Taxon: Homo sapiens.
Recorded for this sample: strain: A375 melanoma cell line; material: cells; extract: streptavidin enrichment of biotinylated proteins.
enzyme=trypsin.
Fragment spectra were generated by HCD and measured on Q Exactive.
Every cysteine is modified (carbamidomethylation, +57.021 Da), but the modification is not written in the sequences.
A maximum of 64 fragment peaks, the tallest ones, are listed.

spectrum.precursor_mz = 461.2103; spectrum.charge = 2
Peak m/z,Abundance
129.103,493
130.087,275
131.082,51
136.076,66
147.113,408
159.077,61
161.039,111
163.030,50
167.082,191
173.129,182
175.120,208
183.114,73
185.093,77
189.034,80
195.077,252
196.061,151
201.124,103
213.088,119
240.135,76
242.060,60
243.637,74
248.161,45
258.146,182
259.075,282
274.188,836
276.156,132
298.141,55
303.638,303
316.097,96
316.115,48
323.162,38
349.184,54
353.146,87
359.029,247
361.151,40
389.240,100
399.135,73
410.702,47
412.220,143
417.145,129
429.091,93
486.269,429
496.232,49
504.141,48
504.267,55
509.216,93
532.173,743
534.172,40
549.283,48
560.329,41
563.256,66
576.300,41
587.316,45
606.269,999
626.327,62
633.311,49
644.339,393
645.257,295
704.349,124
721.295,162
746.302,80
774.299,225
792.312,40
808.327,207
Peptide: LSDPCSSR
Estimated confidence: confident
Calculated monoisotopic mass: 920.4022 Da
Explained intensity: 24%
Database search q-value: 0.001
Protein: NK-tumor recognition protein (NKTR, P30414)
Protein positions: 389-396
Taxon: Homo sapiens
Neutral mass: 920.406 Da
Assignments: 175.120 (y1) | 349.184 (y3) | 509.216 (y4) | 606.269 (y5) | 303.638 (y5 2+) | 721.295 (y6) | 361.151 (y6 2+) | 808.327 (y7) | 201.124 (b2) | 183.114 (b2-H2O) | 298.141 (b3-H2O) | 173.129 (a2)